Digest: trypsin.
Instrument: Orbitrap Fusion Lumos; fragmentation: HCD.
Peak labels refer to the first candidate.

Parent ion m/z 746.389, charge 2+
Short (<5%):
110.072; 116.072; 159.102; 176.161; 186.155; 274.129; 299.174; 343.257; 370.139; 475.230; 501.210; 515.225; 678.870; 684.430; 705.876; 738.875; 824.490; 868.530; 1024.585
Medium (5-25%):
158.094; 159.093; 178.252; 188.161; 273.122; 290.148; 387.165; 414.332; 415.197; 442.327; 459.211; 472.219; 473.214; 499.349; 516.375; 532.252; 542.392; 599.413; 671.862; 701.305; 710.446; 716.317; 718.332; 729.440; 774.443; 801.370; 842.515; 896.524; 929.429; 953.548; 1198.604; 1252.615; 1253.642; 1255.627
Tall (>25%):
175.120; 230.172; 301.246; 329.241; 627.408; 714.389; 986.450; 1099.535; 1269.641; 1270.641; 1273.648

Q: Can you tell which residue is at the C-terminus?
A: Arginine, written R.

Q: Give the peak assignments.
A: 175.120 y1+ +R, 290.148 y2+ +D, 475.230 y4+ +AN, 532.252 y5+ +G, 718.332 y6+ +W, 329.241 b1+ +[TMT6plex]-V, 442.327 b2+ +L, 499.349 b3+ +G, 627.408 b4+ +Q, 774.443 b5+ +M[Oxidation], 158.094 y1-NH3+, 273.122 y2-NH3+, 387.165 y3-NH3+, 515.225 y5-NH3+, 701.305 y6-NH3+, 801.370 y7-CH4SO+, 929.429 y8-CH4SO+, 986.450 y9-CH4SO+, 1099.535 y10-CH4SO+, 710.446 b5-CH4SO+, 896.524 b6-CH4SO+, 953.548 b7-CH4SO+, 1024.585 b8-CH4SO+, 301.246 a1+, 414.332 a2+, 599.413 a4+, 714.389 p-CH4SO++, 299.174 int(LGQ), 159.093 immonium W, 230.172 intact tag

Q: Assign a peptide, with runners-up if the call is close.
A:
#1 [TMT6plex]-VLGQM[Oxidation]WGANDR, 0.99

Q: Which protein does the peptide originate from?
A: Flagellar hook protein FlgE (Dhaf_4124, B8FTP1), residues 135 to 145.

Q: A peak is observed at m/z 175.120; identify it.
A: The ion y1+ accounts for m/z 175.120: the last residue (R), charge 1+.

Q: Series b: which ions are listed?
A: b1, b2, b3, b4 and b5.